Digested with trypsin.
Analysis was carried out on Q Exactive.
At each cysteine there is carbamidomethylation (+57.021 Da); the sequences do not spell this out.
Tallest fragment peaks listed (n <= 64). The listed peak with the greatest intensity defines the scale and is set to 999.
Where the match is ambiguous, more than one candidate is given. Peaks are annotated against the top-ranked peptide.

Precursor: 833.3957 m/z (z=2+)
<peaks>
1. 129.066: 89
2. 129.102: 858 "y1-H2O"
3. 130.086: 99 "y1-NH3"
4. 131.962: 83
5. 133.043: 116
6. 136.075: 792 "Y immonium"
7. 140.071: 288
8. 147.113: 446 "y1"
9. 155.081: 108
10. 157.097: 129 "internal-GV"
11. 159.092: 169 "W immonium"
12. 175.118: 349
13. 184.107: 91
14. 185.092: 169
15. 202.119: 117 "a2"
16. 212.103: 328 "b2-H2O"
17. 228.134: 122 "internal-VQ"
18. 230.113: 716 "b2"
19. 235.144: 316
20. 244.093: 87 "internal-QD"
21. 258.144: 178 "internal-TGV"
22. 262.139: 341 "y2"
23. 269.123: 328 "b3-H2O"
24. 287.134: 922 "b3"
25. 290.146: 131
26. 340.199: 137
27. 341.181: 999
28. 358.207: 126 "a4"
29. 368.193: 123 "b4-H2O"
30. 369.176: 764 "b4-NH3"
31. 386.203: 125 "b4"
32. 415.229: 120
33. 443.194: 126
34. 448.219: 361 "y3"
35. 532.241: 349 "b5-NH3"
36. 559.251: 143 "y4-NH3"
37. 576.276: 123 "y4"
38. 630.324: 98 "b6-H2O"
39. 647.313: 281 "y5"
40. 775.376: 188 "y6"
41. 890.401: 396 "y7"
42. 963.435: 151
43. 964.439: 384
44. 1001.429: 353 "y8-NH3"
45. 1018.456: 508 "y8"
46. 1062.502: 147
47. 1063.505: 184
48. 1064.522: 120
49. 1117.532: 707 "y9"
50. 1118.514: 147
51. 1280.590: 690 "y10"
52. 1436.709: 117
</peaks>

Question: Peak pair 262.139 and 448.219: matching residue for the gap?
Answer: The gap amounts to 186.080; the matching residue is tryptophan (W) at residue mass 186.079.

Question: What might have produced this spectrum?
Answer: {"QTGVYVQDQAQWDK": "99%"}

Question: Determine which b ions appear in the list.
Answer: b2, b3 and b4.

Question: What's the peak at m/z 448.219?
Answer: The peak at m/z 448.219 comes from y3, that is, the last 3 residues (WDK), charge 1+.